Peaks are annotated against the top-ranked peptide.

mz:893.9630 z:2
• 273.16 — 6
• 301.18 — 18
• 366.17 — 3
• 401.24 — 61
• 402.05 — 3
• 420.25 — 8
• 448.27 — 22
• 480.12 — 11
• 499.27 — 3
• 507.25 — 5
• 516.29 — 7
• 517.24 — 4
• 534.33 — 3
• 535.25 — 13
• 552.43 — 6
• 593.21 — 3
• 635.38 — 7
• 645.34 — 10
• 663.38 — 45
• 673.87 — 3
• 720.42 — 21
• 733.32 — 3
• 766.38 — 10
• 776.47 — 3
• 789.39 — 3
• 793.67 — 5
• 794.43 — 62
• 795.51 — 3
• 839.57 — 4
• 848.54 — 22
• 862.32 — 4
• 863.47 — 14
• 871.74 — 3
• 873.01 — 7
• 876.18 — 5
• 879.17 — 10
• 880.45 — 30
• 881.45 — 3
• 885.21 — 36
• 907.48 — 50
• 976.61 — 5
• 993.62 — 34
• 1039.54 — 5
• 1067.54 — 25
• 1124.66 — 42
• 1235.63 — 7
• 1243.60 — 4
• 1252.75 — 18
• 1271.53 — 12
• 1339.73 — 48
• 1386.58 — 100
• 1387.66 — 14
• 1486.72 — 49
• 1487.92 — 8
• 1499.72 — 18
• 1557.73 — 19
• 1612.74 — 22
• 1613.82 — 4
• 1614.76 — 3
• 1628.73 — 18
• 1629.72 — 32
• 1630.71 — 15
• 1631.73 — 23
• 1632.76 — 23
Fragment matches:
401.24: y3
516.29: y4
720.42: y6
880.45: y7
993.62: y8
1124.66: y9
1252.75: y10
1339.73: y11
1486.72: y12
301.18: b1
448.27: b2
535.25: b3
794.43: b5
907.48: b6
1067.54: b7
1271.53: b9
1386.58: b10
1499.72: b11
1612.74: b12
499.27: y4-NH3
862.32: y7-H2O
863.47: y7-NH3
976.61: y8-NH3
1235.63: y10-NH3
776.47: b5-H2O
273.16: a1
420.25: a2
507.25: a3
635.38: a4
766.38: a5
1039.54: a7
1243.60: a9
645.34: b4-H2O or y5-H2O
663.38: y5 or b4
885.21: parent-H2O++
402.05: y3 isotope
795.51: b5 isotope
881.45: y7 isotope
1387.66: b10 isotope
1487.92: y12 isotope
1613.82: b12 isotope
First choice: [+229.1629]-AFSQMIC[+57.0215]GFDLLR, 0.99
Formula: C77[13C]4H128N19[15N]O21S2
Monoisotopic mass: 1785.9109 Da
Share of listed intensity explained: 79%
Backbone bonds with an ion: 11 of 12
Protein match: Inositol hexakisphosphate and diphosphoinositol-pentakisphosphate kinase (VIP1, Q06685)
Species: Saccharomyces cerevisiae
Measured neutral mass: 1785.911 Da
Order taken from the database: G8-F9

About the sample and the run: Organism(s): Saccharomyces cerevisiae. The sample: run type: fraction series; method: TMT 2-plex, multinotch SPS-MS3, Orbitrap Fusion; fraction: super-fraction 5. Fragment masses are of low resolution, good to about 0.5 m/z.